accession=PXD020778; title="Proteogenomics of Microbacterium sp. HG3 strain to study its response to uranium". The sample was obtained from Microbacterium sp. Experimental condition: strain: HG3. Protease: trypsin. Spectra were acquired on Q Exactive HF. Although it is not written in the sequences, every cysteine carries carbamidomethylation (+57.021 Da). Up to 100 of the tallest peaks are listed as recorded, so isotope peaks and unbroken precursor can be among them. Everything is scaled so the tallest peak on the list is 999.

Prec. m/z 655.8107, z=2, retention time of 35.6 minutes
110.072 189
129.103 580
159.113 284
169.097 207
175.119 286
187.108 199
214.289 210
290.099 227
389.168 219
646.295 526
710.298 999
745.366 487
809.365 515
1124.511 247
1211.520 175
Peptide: VSSDLVCVM[Oxidation]ER (0.99)
Molecular formula: C52H91N15O20S2
Calculated mass: 1309.6006 Da
Error: +4.7 ppm
Share of listed intensity explained: 78%
Protein match: ABC transporter ATP-binding protein (MLI01_17740, A0A4Y4B7W5)
Position in protein: 506-516
Fragment annotation: a(2) at 159.113, b(2)-H2O at 169.097, y(1) at 175.119, b(2) at 187.108, int. SSD at 290.099, b(4) at 389.168, y(5)-CH4SO at 646.295, y(5) at 710.298, y(6)-CH4SO at 745.366, y(6) at 809.365, y(9) at 1124.511